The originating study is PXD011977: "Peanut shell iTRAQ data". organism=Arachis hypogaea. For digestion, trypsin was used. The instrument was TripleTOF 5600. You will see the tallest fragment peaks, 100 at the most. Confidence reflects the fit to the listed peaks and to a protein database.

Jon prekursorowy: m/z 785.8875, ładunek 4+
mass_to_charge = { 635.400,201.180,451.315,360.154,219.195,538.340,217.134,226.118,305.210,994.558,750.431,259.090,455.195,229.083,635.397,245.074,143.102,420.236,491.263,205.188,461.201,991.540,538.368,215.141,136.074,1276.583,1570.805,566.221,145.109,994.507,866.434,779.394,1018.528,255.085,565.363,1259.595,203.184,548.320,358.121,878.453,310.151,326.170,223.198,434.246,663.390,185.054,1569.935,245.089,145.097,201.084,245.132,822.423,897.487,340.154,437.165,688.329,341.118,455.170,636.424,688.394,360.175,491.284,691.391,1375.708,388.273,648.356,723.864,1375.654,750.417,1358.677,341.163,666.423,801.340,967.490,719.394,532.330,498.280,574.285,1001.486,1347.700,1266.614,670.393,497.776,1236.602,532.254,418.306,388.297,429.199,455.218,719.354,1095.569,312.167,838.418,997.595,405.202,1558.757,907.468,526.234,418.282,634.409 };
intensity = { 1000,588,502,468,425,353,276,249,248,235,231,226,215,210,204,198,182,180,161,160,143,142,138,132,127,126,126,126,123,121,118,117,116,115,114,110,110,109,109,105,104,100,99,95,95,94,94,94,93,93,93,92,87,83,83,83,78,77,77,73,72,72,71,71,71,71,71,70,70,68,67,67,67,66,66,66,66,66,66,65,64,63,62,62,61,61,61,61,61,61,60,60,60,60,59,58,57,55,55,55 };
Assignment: (ac)-ADEPQNDMK(itraq8)EEVAEITPFDPSK(itraq8)
Reliability: high, 90%
PTMs: acetylation on the N-terminus, an iTRAQ 8-plex tag on K9 and an iTRAQ 8-plex tag on K22
Molecular formula: C122[13C]14H214N32[15N]2O48S
Calculated mass: 3139.5481 Da
Explained intensity: 35%
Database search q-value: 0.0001
Protein: Eukaryotic translation initiation factor 2 subunit beta (Ahy_A01g004229, A0A445EVB2)
Location: 2-23
Organism: Arachis hypogaea
Neutral mass: 3139.521 Da
Residues the ladder does not order: A1-D2, Q5-K9, E10-T16
Assigned peaks:
mz,ion
201.084,a2
229.083,b2
305.210,cleaved tag
358.121,b3
360.154,internal PFD
429.199,internal EEVA
437.165,b4-H2O
451.315,y1
455.170,b4
461.201,internal TPFD
497.776,y6 2+
498.280,y6 2+ 13C
538.340,y2
566.221,b5-NH3
635.400,y3
688.329,b9 2+
691.391,internal K(itraq8)EE
750.431,y4
822.423,internal MK(itraq8)EE
897.487,y5
994.558,y6
1018.528,internal PQNDMK(itraq8)
1375.654,b9